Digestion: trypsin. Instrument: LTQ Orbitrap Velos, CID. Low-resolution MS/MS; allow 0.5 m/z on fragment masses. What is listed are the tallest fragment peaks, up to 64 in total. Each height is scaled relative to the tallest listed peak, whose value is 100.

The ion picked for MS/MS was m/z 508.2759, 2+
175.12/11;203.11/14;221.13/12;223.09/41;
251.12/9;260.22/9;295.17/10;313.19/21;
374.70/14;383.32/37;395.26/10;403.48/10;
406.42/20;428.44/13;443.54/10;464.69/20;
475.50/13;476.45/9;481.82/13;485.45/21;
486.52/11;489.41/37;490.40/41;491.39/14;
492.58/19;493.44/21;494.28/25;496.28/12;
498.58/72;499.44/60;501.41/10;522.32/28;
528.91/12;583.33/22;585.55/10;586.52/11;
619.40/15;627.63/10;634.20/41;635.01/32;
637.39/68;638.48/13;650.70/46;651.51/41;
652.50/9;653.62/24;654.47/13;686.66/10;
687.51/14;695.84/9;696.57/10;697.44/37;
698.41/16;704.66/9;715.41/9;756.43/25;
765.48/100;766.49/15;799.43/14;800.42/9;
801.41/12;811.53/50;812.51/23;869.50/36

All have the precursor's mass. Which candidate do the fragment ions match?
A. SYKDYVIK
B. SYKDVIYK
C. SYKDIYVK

Candidate A. Series b and y, matched ions: 10 for A, 8 for B and 8 for C.

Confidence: almost certain
Explained peaks: {"a2": 223.09, "b2": 251.12, "y2": 260.22, "y6(2+)": 383.32, "b4": 494.28, "y4": 522.32, "y5-18": 619.40, "y5": 637.39, "y5 13C": 638.48, "b6": 756.43, "y6": 765.48, "y6 13C": 766.49, "b7": 869.50}